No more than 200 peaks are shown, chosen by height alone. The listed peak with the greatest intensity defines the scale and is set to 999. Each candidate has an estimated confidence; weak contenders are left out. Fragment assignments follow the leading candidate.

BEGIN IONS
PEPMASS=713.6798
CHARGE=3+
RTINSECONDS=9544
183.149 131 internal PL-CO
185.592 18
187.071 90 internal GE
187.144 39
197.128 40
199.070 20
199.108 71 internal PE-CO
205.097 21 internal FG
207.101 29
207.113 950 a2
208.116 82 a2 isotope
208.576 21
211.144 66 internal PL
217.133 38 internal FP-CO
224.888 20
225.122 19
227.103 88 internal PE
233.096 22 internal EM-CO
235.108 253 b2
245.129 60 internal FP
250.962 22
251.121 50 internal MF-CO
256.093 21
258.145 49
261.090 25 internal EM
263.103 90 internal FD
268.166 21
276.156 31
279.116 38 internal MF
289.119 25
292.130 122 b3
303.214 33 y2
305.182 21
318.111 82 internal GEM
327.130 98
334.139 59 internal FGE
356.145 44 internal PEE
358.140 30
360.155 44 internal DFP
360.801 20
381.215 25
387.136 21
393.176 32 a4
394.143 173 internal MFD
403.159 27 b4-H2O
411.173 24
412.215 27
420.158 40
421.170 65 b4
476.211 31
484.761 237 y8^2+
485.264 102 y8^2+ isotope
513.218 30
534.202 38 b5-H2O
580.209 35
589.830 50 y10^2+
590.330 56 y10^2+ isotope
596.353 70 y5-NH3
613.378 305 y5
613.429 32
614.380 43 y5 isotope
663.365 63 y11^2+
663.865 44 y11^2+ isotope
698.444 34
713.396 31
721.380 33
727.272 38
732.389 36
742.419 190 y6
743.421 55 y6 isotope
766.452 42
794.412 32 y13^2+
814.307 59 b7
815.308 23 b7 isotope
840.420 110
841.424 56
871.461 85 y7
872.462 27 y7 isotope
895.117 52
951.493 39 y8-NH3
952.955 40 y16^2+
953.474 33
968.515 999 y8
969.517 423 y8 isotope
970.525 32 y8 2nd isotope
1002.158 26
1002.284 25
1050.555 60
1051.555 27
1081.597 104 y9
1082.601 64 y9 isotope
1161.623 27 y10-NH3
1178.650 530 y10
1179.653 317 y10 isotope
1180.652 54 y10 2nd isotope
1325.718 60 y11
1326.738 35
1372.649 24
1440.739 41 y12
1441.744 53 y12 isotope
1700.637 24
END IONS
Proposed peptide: SFGEMFDFPLPEEPNVRK
Conf.: 99%
Share of listed intensity explained: 82%
Bonds covered: 13 of 17
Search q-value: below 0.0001
Protein: Serine protease (CT1447, Q8KCH4)
Residues: 104-121
Taxon: Chlorobaculum tepidum
Measured neutral mass: 2138.018 Da
Residues whose order the peaks leave open: S1-F2, P14-V16, R17-K18

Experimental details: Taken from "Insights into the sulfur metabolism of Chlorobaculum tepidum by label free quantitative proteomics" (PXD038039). Species of origin: Chlorobaculum tepidum TLS. The proteins were cleaved with trypsin. Peptides were fragmented with HCD.